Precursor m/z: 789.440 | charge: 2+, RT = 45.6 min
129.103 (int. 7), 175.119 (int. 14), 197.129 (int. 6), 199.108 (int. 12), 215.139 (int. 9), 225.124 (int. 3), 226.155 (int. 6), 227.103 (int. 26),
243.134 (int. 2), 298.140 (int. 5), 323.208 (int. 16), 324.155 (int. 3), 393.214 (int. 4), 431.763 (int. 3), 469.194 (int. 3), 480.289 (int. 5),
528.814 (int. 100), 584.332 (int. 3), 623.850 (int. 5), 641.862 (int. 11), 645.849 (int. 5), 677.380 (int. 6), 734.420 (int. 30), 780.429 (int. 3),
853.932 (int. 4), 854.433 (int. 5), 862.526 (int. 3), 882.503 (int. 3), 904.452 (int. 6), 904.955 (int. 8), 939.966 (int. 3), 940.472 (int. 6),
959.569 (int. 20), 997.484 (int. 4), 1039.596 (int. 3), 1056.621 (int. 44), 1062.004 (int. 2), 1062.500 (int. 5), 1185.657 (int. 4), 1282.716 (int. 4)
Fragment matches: y1 = 175.119, y6 = 734.420, y7++ = 431.763, y8 = 959.569, y8++ = 480.289, y9 = 1056.621, y9++ = 528.814, y10 = 1185.657, y11 = 1282.716, y11++ = 641.862, y12++ = 677.380, b2 = 225.124, b4 = 393.214, y9-NH3 = 1039.596, y10-H2O++ = 584.332, a2 = 197.129, p-H2O++ = 780.429, internal-PE-CO = 199.108, internal-PK = 226.155, internal-PE = 227.103, internal-APE = 298.140, internal-PPK = 323.208, internal-PEP = 324.155
Candidate peptides:
1. (-17.03)-QIAPEPPKPYSLVR [confident]
Mods: cyclisation to pyroglutamate on the N-terminus
Chemical formula: C74H116N18O20
Intensity explained: 80%
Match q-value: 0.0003
Protein match: Serine/arginine repetitive matrix protein 2 (Srrm2, Q8BTI8)
Residues: 162-175
Organism: Mus musculus
Measured neutral mass: 1576.865 Da
Order taken from the database: Q1-I2, P9-V13

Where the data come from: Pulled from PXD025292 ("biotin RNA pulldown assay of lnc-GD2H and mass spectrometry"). Derived from Mus musculus. The study asks which proteins bind the long non-coding RNA lnc-GD2H in mouse C2C12 myoblasts. Biotinylated lnc-GD2H RNA made by in vitro transcription was incubated with C2C12 protein extract and pulled down with streptavidin beads. A gel band differing from the antisense control was excised for MS identification. Protease for the digest: trypsin. Tandem mass spectra were obtained on Q Exactive.